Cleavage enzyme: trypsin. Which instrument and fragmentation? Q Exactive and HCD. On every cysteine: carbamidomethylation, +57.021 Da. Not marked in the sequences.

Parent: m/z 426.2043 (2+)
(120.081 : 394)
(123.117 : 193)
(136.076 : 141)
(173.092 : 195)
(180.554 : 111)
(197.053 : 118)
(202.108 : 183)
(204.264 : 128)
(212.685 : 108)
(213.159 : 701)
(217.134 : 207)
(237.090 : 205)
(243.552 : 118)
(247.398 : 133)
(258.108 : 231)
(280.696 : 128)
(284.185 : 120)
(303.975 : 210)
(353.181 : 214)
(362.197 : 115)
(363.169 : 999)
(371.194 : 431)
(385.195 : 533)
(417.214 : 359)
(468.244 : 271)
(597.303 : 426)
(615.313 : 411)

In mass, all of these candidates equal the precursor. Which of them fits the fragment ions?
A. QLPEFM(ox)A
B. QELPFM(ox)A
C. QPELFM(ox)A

It is B, QELPFM(ox)A. b and y ions matched to peaks: 3 for A, 5 for B and 3 for C.

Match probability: 0.95
Annotation: 371.194 is b3, 597.303 is b5-H2O, 615.313 is b5, 120.081 is imm. F, 417.214 is y4-CH4SO, 468.244 is b4, 258.108 is b2, 353.181 is b3-H2O, 237.090 is y2, 173.092 is y2-CH4SO